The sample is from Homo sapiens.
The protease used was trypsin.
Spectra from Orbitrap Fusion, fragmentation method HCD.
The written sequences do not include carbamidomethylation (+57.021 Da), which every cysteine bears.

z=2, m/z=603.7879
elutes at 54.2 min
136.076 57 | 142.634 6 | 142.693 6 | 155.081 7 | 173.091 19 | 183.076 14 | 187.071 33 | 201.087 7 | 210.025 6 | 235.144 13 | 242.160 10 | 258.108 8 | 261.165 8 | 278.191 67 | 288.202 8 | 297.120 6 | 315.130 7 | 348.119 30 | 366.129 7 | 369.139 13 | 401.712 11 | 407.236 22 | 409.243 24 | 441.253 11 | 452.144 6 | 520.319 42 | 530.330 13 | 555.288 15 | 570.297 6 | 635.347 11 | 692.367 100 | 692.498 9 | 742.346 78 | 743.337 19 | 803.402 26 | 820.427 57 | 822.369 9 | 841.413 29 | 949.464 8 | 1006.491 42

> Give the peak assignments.
m/z 173.091: a2
m/z 183.076: b2-18
m/z 187.071: GE internal
m/z 201.087: b2
m/z 258.108: b3
m/z 261.165: y2-17
m/z 278.191: y2
m/z 297.120: GEQ-18 internal
m/z 315.130: GEQ internal
m/z 369.139: b4-18
m/z 401.712: y7-18^2
m/z 407.236: y3
m/z 520.319: y4
m/z 635.347: y5
m/z 692.367: y6
m/z 803.402: y7-17
m/z 820.427: y7
m/z 949.464: y8
m/z 1006.491: y9

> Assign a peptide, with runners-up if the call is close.
EAGEQGDIEPR(+6.02)
Confidence: firm, 99%

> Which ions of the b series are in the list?
b2 and b3.

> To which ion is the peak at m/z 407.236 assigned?
m/z 407.236 = y3; the last 3 residues (EPR), charge 1+.

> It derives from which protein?
Ras GTPase-activating protein-binding protein 1 (G3BP1, Q13283), residues 321 to 331.

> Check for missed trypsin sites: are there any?
Missed cleavages: none.